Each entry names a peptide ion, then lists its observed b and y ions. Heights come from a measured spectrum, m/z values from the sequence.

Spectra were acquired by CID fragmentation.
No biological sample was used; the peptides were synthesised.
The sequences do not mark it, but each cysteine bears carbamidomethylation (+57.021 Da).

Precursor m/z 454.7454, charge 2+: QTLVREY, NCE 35
productMz 182.081, intensity 27, label y1;
productMz 230.114, intensity 55, label b2;
productMz 311.124, intensity 5, label y2;
productMz 340.192, intensity 18, label y5^2;
productMz 343.198, intensity 20, label b3;
productMz 364.208, intensity 7, label b6^2;
productMz 442.266, intensity 7, label b4;
productMz 467.225, intensity 79, label y3;
productMz 566.293, intensity 46, label y4;
productMz 598.367, intensity 4, label b5;
productMz 679.377, intensity 100, label y5;
productMz 727.410, intensity 28, label b6

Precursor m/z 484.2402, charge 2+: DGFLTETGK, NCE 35
productMz 173.056, intensity 3, label b2;
productMz 204.134, intensity 3, label y2;
productMz 305.182, intensity 7, label y3;
productMz 320.124, intensity 54, label b3;
productMz 398.216, intensity 15, label y7^2;
productMz 426.727, intensity 3, label y8^2;
productMz 433.208, intensity 32, label b4;
productMz 434.225, intensity 22, label y4;
productMz 534.256, intensity 7, label b5;
productMz 535.272, intensity 83, label y5;
productMz 648.356, intensity 100, label y6;
productMz 663.298, intensity 3, label b6;
productMz 764.346, intensity 3, label b7;
productMz 795.425, intensity 8, label y7;
productMz 821.368, intensity 3, label b8

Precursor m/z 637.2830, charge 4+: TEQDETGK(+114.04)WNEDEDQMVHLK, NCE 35
productMz 199.132, intensity 2, label y3^2;
productMz 231.098, intensity 12, label b2;
productMz 260.197, intensity 2, label y2;
productMz 359.156, intensity 2, label b3;
productMz 378.215, intensity 3, label y6^2;
productMz 397.256, intensity 6, label y3;
productMz 435.729, intensity 2, label y7^2;
productMz 474.183, intensity 5, label b4;
productMz 496.324, intensity 8, label y4;
productMz 500.250, intensity 4, label y8^2;
productMz 502.220, intensity 3, label b8^2;
productMz 515.233, intensity 1, label y12^3;
productMz 557.763, intensity 5, label y9^2;
productMz 595.260, intensity 2, label b9^2;
productMz 595.946, intensity 9, label y13^3;
productMz 603.226, intensity 6, label b5;
productMz 614.953, intensity 20, label y14^3;
productMz 622.285, intensity 14, label y10^2;
productMz 627.365, intensity 10, label y5;
productMz 648.635, intensity 8, label y15^3;
productMz 652.281, intensity 2, label b10^2;
productMz 679.306, intensity 23, label y11^2;
productMz 691.650, intensity 10, label y16^3;
productMz 704.273, intensity 3, label b6;
productMz 716.802, intensity 3, label b11^2;
productMz 729.992, intensity 17, label y17^3;
productMz 755.423, intensity 6, label y6;
productMz 761.295, intensity 31, label b7;
productMz 762.978, intensity 2, label b18^3;
productMz 772.346, intensity 100, label y12^2;
productMz 800.673, intensity 2, label b19^3;
productMz 815.692, intensity 9, label y19^3;
productMz 838.837, intensity 2, label b13^2;
productMz 870.450, intensity 5, label y7;
productMz 896.351, intensity 2, label b14^2;
productMz 921.926, intensity 8, label y14^2;
productMz 960.380, intensity 2, label b15^2;
productMz 972.449, intensity 5, label y15^2;
productMz 999.493, intensity 1, label y8;
productMz 1003.433, intensity 2, label b8;
productMz 1036.971, intensity 2, label y16^2;
productMz 1094.484, intensity 1, label y17^2;
productMz 1114.520, intensity 1, label y9

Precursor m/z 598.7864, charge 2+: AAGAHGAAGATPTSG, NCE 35
productMz 264.119, intensity 1, label y3;
productMz 268.632, intensity 2, label b7^2;
productMz 361.172, intensity 66, label y4;
productMz 408.199, intensity 1, label b5;
productMz 462.219, intensity 28, label y5;
productMz 467.230, intensity 2, label b12^2;
productMz 517.754, intensity 16, label b13^2;
productMz 527.749, intensity 3, label y13^2;
productMz 533.257, intensity 3, label y6;
productMz 536.258, intensity 6, label b7;
productMz 561.270, intensity 33, label b14^2;
productMz 563.268, intensity 2, label y14^2;
productMz 590.278, intensity 21, label y7;
productMz 607.295, intensity 5, label b8;
productMz 661.315, intensity 5, label y8;
productMz 664.316, intensity 3, label b9;
productMz 735.353, intensity 34, label b10;
productMz 789.374, intensity 1, label y10;
productMz 836.401, intensity 100, label b11;
productMz 1034.501, intensity 4, label b13

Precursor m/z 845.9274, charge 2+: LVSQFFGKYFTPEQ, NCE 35
productMz 373.172, intensity 63, label y3;
productMz 474.219, intensity 25, label y4;
productMz 558.772, intensity 2, label y9^2;
productMz 575.319, intensity 3, label b5;
productMz 621.288, intensity 4, label y5;
productMz 632.306, intensity 1, label y10^2;
productMz 659.845, intensity 3, label b11^2;
productMz 696.335, intensity 2, label y11^2;
productMz 708.372, intensity 5, label b12^2;
productMz 722.387, intensity 8, label b6;
productMz 739.851, intensity 7, label y12^2;
productMz 772.893, intensity 8, label b13^2;
productMz 779.409, intensity 4, label b7;
productMz 784.351, intensity 9, label y6;
productMz 789.385, intensity 1, label y13^2;
productMz 907.504, intensity 7, label b8;
productMz 912.446, intensity 3, label y7;
productMz 969.468, intensity 13, label y8;
productMz 1070.567, intensity 9, label b9;
productMz 1116.536, intensity 12, label y9;
productMz 1217.635, intensity 32, label b10;
productMz 1263.604, intensity 4, label y10;
productMz 1318.683, intensity 100, label b11;
productMz 1478.695, intensity 1, label y12;
productMz 1544.778, intensity 4, label b13